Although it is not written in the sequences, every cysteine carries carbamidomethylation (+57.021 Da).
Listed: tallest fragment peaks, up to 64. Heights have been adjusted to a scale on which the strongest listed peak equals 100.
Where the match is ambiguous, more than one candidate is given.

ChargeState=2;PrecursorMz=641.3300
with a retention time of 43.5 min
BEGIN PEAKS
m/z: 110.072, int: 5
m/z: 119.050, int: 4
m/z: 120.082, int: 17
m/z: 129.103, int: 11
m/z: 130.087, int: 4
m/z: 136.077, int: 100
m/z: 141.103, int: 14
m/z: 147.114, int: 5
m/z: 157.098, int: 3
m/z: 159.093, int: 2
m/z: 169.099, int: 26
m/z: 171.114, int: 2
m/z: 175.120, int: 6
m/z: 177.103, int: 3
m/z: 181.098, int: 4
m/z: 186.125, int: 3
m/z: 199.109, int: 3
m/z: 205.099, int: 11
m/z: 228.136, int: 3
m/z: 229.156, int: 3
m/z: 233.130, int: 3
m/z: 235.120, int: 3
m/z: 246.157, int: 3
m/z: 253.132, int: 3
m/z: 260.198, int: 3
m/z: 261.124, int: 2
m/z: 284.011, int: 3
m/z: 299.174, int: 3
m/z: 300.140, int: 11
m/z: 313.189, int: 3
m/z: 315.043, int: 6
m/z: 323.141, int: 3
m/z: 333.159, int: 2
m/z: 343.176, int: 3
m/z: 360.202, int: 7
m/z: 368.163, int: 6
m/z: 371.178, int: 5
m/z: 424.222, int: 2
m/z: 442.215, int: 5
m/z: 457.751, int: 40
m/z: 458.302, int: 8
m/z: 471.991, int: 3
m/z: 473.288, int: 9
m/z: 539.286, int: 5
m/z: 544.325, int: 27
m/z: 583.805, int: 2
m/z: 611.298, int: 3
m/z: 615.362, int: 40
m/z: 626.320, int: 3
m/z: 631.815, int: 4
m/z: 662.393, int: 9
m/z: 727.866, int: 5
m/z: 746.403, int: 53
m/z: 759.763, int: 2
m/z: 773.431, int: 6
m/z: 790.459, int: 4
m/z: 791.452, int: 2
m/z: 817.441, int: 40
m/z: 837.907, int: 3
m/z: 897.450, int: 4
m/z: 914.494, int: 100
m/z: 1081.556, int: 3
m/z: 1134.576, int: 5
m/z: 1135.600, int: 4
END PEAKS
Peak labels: 175.120 is y1 +R, 246.157 is y2 +A, 360.202 is y3 +N, 473.288 is y4 +I, 544.325 is y5 +A, 615.362 is y6 +A, 746.403 is y7 +M, 817.441 is y8 +A, 914.494 is y9 +P, 457.751 is y9²⁺, 539.286 is y10²⁺ +Y, 1134.576 is y11 +G, 205.099 is b2 +FG, 368.163 is b3 +Y, 343.176 is y3-NH3, 177.103 is a2, 141.103 is int(PA-CO), 169.099 is int(PA), 228.136 is int(IN), 233.130 is int(YP-CO), 261.124 is int(YP), 299.174 is int(AIN), 300.140 is int(PAM), 371.178 is int(PAMA), 442.215 is int(PAMAA), 120.082 is immonium F, 136.077 is immonium Y
Ranked matches:
1. FGYPAMAAINAR [0.90]
Calculated monoisotopic mass: 1280.6336 Da
Precursor error: +9.3 ppm
Matched intensity: 79%
Protein match: Protein disulfide-isomerase A6 (PDIA6, Q15084)
Species: Homo sapiens
Neutral mass: 1280.645 Da
Order not fixed by the main ion series: none

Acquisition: Origin (species): Homo sapiens. Fragmentation technique: HCD.